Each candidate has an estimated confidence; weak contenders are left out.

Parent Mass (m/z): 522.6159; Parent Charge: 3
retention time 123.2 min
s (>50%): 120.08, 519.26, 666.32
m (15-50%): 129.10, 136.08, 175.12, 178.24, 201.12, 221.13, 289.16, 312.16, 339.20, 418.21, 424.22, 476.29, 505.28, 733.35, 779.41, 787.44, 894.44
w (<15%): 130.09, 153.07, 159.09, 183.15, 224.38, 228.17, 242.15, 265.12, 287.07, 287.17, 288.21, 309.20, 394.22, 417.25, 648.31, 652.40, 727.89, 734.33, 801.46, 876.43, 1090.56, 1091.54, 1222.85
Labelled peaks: 175.12 y1 +R, 289.16 y2 +N, 418.21 y3 +E, 519.26 y4 +T, 666.32 y5 +F, 779.41 y6 +L, 894.44 y7 +D, 1090.56 y9 +PV, 476.29 b4, 287.17 b5++ +P, 787.44 b7 +VD, 394.22 b7++, 648.31 y5-H2O, 876.43 y7-H2O, 221.13 a2, 228.17 internal-KV, 312.16 internal-PVD, 120.08 immonium F
Peptide call: TFKVPVDLFTENR (99%)
Modifications: none
Precursor error: +0.6 ppm
Matched intensity: 60%
Neutral mass: 1564.826 Da

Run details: organism=Caenorhabditis elegans. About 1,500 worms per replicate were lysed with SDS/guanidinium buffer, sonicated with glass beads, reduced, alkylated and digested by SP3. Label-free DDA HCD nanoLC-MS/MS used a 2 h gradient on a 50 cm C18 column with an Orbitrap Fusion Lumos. Experimental condition: material: whole body; genotype: wild type; treatment: Pseudomonas lurida MYb11; time: 12 h post L4 (young adult); medium: peptone-free medium plates. Proteins were cut into peptides with trypsin. Measured on Orbitrap Fusion Lumos (HCD).